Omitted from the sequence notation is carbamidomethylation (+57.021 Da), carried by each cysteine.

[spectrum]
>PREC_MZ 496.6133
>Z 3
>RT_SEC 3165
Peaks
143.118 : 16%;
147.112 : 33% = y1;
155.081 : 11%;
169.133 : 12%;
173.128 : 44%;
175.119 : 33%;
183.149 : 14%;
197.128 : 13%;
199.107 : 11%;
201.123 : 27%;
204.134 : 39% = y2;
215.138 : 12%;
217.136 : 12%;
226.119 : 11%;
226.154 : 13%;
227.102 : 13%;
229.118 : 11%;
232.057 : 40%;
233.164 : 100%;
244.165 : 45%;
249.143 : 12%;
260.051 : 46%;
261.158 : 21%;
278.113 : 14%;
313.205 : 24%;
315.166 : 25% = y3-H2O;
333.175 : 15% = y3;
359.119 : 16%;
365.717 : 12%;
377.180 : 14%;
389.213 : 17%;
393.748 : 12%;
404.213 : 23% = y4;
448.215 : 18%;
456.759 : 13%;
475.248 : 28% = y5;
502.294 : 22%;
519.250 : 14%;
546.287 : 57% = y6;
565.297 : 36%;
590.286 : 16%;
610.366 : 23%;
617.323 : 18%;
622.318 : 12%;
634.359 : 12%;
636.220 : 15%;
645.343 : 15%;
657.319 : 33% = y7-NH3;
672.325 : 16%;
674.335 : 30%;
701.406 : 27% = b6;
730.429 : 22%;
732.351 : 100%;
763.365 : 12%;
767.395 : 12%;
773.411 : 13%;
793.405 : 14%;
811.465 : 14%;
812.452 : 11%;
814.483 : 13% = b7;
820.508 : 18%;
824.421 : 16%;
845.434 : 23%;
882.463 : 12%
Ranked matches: {"KKLEAMLQAAAEGK": "high, 99%"}
Elemental formula: C64H114N18O20S
Error: +0.2 ppm
Share of listed intensity explained: 20%
Cleavages seen: 8 of 13
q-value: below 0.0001
From protein: Protein bicaudal C homolog 1 (BICC1, Q9H694)
Location: 56-69
Species: Homo sapiens
Observed mass: 1486.818 Da

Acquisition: Biological source: Homo sapiens. Protease: trypsin. Data acquired on Q Exactive.